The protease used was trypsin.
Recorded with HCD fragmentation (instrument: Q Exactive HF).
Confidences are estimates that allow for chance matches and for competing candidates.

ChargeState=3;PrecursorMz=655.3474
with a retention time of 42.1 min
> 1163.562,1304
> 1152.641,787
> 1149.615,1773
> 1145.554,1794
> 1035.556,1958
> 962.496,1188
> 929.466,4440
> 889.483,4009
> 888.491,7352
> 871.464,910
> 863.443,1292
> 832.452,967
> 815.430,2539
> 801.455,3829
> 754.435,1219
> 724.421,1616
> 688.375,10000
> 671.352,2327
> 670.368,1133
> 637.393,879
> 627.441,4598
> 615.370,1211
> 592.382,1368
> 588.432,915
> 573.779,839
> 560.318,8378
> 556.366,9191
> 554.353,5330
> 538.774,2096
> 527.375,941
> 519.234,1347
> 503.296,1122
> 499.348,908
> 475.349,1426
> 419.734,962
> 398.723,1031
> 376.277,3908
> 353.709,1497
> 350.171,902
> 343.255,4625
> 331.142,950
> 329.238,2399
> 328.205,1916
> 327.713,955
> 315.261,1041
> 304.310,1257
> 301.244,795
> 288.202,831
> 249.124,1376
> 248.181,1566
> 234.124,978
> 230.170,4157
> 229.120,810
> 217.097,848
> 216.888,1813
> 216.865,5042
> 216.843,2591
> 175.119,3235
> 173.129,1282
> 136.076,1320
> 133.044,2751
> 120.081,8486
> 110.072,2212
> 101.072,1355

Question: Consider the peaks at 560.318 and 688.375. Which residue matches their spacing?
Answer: The separation is 128.057, consistent with glutamine (Q) at residue mass 128.059.

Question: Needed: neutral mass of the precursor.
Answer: It comes to 1963.020 Da, via (m/z − 1.00728) × 3.

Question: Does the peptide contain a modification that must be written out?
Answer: Yes, it bears a TMT 6/10/11-plex tag on the N-terminus and carbamidomethylation on C5.

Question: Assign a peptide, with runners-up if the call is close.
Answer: [TMT6plex]-LPNTC[Carbamidomethyl]NFSIQGSQLR [confident]

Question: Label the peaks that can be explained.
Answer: 101.072 = Q immonium, 120.081 = F immonium, 133.044 = C(cam) immonium, 175.119 = y1, 230.170 = intact tag, 288.202 = y2, 315.261 = a1, 343.255 = b1, 503.296 = y4, 554.353 = b3, 560.318 = y5, 637.393 = b4-H2O, 670.368 = y6-H2O, 671.352 = y6-NH3, 688.375 = y6, 801.455 = y7, 815.430 = b5, 871.464 = y8-NH3, 888.491 = y8, 929.466 = b6, 1035.556 = y9, 1145.554 = b8-H2O, 1149.615 = y10, 1163.562 = b8